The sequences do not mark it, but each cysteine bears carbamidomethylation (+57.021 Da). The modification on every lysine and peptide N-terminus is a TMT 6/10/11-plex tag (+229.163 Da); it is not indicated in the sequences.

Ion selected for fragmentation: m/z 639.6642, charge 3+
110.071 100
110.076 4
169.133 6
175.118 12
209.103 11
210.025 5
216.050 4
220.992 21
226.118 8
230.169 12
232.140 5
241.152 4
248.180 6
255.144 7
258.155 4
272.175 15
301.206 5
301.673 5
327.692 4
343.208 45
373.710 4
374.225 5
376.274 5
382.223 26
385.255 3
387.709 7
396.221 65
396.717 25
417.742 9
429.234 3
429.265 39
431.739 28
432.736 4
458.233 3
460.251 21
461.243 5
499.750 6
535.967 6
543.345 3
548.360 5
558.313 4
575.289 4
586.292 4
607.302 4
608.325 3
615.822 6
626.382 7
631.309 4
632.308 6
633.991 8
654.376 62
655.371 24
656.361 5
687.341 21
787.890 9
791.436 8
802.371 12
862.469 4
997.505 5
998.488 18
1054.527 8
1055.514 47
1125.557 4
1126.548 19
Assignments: 175.118 is y1 +R | 272.175 is y2 +P | 343.208 is y3 +A | 458.233 is y4 +D | 586.292 is y5 +Q | 687.341 is y6 +T | 802.371 is y7 +N[+0.9840] | 998.488 is y9 +PV | 499.750 is y9++ | 1055.514 is y10 +G | 1126.548 is y11 +A | 632.308 is y12++ +H | 301.206 is b1 +A | 429.265 is b2 +Q | 654.376 is b4 +PQ | 791.436 is b5 +H | 396.221 is b5++ | 862.469 is b6 +A | 431.739 is b6++ | 460.251 is b7++ +G | 558.313 is b9++ +PV | 615.822 is b10++ +N[+0.9840] | 787.890 is b13++ +TQD | 255.144 is y2-NH3 | 387.709 is b5-NH3++ | 626.382 is a4 | 633.991 is precursor-NH3+++ | 209.103 is int(HA) | 226.118 is int(QP) | 110.071 is immonium H | 230.169 is intact tag
Ranking: {"AQPQHAGPVN[+0.9840]TQDAPR": "99%"}
Modifications: deamidation on N10 | Molecular formula: C78[13C]4H130N25[15N]O27 | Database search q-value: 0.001 | Measured neutral mass: 1915.971 Da | Residues the ladder does not order: P3-Q4, P8-V9

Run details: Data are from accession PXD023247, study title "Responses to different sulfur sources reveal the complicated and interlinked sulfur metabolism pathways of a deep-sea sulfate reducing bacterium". The sample was obtained from Oceanidesulfovibrio marinus. Sample conditions: run type: fraction series; strain: CS1; material: cells. enzyme=trypsin. Instrument: Q Exactive Plus, HCD.